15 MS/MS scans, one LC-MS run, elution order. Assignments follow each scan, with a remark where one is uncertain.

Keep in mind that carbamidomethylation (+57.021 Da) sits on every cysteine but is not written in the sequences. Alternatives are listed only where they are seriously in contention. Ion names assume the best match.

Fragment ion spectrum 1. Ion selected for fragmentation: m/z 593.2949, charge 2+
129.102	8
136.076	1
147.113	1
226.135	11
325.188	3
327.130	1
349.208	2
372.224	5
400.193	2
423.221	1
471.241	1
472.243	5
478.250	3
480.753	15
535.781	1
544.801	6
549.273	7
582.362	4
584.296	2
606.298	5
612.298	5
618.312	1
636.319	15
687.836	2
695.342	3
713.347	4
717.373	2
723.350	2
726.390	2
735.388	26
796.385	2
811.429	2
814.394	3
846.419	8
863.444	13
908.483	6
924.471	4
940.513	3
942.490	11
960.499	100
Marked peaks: 129.102 (y1-H2O), 136.076 (immonium Y), 147.113 (y1), 372.224 (y3), 582.362 (y5), 584.296 (p-H2O++), 811.429 (y7), 908.483 (y8)
Ranked matches:
1) YNPNDPLPQK (90%)

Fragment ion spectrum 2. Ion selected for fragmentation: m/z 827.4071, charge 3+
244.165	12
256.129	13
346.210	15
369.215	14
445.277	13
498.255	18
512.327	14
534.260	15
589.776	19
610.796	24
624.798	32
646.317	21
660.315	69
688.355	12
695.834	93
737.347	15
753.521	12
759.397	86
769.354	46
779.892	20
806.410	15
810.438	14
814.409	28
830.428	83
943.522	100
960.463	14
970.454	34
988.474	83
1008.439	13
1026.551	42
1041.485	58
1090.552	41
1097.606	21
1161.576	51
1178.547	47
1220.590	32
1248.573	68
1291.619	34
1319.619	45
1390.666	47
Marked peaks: 646.317 (b7), 1161.576 (y10), 1319.619 (b13)
Ranked matches:
1) LSGSFPGSALCEIVNRRDGSMAR (45%)

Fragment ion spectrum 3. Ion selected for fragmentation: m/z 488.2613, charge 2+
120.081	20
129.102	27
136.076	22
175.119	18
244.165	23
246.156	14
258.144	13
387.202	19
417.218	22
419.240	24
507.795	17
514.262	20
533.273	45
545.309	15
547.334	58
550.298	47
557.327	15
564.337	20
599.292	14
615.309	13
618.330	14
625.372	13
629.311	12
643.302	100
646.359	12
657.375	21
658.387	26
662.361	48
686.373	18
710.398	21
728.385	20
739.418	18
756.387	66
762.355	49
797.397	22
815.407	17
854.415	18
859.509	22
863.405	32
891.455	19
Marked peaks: 129.102 (y1-H2O), 258.144 (b2), 533.273 (y6)
Ranked matches:
1) EKGKGSNAGK (45%)

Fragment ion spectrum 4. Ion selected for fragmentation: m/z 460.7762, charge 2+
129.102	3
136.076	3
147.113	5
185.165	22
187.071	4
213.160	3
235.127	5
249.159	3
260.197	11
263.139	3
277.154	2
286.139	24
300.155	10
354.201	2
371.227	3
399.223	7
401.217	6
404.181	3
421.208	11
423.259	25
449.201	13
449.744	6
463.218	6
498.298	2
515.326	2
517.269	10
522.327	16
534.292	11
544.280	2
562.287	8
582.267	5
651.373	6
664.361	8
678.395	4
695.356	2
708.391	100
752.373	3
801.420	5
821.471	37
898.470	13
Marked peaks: 129.102 (y1-H2O), 136.076 (immonium Y), 147.113 (y1), 185.165 (a2), 213.160 (b2), 249.159 (internal-IY-CO), 260.197 (y2), 277.154 (internal-IY), 286.139 (internal-TSP), 399.223 (internal-TSPL), 449.201 (internal-YTSP), 708.391 (y6), 821.471 (y7)
Ranked matches:
1) VIYTSPLK (35%)

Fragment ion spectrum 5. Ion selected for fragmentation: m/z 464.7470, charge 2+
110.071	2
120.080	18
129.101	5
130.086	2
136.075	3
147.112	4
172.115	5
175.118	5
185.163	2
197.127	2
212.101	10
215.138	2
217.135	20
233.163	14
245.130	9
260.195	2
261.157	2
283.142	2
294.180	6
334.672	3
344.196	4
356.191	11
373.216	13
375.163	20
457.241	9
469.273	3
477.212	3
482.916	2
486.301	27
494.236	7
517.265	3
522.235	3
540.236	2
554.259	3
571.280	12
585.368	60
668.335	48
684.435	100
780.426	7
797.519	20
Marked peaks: 120.080 (immonium F), 129.101 (y1-H2O), 130.086 (y1-NH3), 136.075 (immonium Y), 147.112 (y1), 233.163 (a2), 261.157 (b2), 294.180 (y2), 334.672 (y5++), 375.163 (internal-PNY), 457.241 (y3), 554.259 (y4-NH3), 571.280 (y4), 668.335 (y5)
Ranked matches:
1) FLPNYFK (90%)

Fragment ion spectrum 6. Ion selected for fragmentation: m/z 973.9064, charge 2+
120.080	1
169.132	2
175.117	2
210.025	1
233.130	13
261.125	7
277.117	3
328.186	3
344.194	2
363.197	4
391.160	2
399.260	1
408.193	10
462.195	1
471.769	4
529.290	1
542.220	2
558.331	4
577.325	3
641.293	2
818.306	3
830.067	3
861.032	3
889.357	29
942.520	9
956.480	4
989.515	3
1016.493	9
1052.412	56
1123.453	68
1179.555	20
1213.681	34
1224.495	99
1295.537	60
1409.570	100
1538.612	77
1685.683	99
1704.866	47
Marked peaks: none made
Ranked matches: not identified

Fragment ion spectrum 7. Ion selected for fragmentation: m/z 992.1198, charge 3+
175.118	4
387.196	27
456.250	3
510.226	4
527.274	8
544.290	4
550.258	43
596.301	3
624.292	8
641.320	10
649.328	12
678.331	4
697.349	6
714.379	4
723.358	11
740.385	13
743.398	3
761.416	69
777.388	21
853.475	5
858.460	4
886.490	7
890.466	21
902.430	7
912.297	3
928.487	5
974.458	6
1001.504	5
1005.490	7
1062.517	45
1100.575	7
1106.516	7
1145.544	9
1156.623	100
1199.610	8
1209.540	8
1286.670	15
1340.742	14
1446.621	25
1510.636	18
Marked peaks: none made
Ranked matches: not identified
Part of the spectrum fits: VIENANVIM[+15.9949]ATYQDDAM[+15.9949]GDIQVYPDR, charge 3, m/z 991.79; its peaks: 175.118 (y1), 387.196 (y3), 550.258 (y4), 649.328 (y5), 777.388 (y6), 853.475 (b8), 1062.517 (y9)

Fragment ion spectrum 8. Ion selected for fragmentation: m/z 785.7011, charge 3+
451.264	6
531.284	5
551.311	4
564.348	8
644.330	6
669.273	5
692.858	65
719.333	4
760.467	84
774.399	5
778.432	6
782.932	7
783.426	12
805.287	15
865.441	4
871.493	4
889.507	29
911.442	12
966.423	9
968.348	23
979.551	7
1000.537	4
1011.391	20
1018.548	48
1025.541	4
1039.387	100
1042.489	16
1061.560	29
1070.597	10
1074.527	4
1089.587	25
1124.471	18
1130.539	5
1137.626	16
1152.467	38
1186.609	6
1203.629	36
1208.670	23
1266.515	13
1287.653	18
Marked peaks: none made
Ranked matches: no reliable match

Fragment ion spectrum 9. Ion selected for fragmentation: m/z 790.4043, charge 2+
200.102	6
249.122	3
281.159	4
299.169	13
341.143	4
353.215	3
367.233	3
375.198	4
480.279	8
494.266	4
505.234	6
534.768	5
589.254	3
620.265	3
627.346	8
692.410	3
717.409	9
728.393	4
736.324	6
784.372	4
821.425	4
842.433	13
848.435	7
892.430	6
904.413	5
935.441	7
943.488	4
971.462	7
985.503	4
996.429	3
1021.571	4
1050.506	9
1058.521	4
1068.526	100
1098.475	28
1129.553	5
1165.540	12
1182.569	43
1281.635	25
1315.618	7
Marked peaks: none made
Ranked matches: no confident match

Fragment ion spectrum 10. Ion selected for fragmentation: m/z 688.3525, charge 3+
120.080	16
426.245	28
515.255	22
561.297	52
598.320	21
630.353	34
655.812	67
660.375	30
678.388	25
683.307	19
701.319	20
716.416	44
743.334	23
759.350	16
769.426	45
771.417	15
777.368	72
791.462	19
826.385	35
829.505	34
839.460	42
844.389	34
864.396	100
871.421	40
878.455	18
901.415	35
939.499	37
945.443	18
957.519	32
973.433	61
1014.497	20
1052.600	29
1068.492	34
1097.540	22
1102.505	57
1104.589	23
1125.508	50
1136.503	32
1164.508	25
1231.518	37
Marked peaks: none made
Ranked matches: no confident match

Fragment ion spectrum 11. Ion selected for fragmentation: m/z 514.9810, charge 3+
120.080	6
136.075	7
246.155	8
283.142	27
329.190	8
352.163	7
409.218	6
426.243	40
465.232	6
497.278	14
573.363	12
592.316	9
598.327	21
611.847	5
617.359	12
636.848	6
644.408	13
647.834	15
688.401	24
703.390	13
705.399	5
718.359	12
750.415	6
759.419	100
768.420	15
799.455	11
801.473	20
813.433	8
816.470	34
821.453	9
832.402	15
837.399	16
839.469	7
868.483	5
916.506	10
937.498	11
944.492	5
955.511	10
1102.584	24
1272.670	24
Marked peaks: 136.075 (immonium Y), 573.363 (y5), 644.408 (y6)
Ranked matches:
1) KVPQLAYVATIALR (60%)

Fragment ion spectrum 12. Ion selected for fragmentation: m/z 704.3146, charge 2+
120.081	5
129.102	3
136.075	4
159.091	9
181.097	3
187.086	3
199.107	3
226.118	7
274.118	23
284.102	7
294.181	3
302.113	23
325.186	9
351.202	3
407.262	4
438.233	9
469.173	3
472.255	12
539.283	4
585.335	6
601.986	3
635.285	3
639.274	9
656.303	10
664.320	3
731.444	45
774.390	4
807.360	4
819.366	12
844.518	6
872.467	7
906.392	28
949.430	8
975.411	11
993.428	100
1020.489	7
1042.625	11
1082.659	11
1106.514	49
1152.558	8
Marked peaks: none made
Ranked matches: not identified

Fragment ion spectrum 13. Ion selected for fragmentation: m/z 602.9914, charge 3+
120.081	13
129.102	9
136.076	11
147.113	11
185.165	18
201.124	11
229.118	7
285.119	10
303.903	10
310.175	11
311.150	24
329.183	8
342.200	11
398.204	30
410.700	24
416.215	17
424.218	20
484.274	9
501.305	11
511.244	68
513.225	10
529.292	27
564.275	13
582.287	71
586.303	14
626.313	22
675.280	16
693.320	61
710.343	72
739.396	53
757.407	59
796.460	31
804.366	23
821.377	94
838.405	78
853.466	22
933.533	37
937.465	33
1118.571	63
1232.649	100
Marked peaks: 129.102 (y1-H2O), 147.113 (y1), 201.124 (y2-NH3), 329.183 (b3), 710.343 (b14++), 853.466 (y17++)
Ranked matches:
1) TNLTNLSSTNKASSGIAK (30%)

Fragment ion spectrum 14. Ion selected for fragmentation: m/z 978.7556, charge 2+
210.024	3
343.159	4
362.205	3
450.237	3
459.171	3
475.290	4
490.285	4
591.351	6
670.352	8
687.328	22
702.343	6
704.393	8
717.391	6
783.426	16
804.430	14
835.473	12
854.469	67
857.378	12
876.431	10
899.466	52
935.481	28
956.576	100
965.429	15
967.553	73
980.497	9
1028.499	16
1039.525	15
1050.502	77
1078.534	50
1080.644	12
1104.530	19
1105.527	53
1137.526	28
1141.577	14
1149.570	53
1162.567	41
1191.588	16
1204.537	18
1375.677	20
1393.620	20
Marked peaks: none made
Ranked matches: unknown

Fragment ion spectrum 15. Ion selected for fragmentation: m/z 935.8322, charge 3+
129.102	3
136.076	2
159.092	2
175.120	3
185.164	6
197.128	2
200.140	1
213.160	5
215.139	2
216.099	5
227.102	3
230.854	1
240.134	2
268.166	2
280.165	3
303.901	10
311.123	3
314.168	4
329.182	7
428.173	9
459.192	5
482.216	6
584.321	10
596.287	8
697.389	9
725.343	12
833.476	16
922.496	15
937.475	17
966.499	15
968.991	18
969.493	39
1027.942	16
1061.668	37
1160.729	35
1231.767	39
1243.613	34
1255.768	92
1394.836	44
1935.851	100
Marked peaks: none made
Ranked matches: unknown

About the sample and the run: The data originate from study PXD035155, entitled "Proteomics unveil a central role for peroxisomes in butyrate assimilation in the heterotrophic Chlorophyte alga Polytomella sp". Source organism: Polytomella sp. SAG 198.80. Sample details: strain: SAG 198.80; material: cells; medium: HAP medium with acetate (1 gC/L); time: exponential growth phase. Proteolytic enzyme: trypsin. MS instrument: Q Exactive HF.